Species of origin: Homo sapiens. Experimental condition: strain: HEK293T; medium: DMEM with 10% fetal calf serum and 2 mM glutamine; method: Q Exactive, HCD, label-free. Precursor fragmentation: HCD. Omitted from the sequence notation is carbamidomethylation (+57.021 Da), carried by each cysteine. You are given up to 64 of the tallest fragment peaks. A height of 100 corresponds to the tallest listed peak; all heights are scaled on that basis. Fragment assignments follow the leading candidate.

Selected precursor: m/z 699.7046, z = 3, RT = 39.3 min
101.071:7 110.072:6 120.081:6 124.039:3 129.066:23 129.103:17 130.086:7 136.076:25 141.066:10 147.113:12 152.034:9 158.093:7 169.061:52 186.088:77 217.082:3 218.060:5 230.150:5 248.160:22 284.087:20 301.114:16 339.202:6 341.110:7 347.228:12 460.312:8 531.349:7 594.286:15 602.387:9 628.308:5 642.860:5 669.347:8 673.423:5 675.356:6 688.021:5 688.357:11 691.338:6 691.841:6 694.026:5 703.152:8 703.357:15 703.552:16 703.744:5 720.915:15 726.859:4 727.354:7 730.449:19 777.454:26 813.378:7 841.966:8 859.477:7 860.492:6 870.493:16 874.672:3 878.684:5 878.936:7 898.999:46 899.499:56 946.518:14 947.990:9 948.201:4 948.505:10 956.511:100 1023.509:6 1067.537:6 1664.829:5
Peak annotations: 147.11 y1 | 248.16 y2 | 347.23 y3 | 460.31 y4 | 531.35 y5 | 602.39 y6 | 673.42 y7 | 730.45 y8 | 859.48 y9 | 946.52 y10 | 642.86 y13++ | 720.92 y14++ | 777.45 y15++ | 841.97 y16++ | 870.49 y17++ | 899.00 y18++ | 956.51 y19++ | 186.09 b2 | 301.11 b3 | 813.38 b8 | 1023.51 b10 | 129.10 y1-H2O | 130.09 y1-NH3 | 230.15 y2-H2O | 947.99 y19-NH3++ | 169.06 b2-NH3 | 284.09 b3-NH3 | 341.11 b4-NH3 | 158.09 a2 | 694.03 precursor-NH3+++ | 129.07 internal GA | 217.08 internal SE | 339.20 internal PLQ | 101.07 imm(Q) | 899.50 y18++ isotope
Proposed sequence: GQDGGELRPLQSEGAAALVTK (prob. 99%)
Molecular formula: C88H149N27O32; Matched intensity: 75%; From protein: Prolyl hydroxylase EGLN2 (EGLN2, Q96KS0); Taxon: Homo sapiens; Neutral mass: 2096.092 Da; Residues whose order the peaks leave open: G1-Q2, P9-L10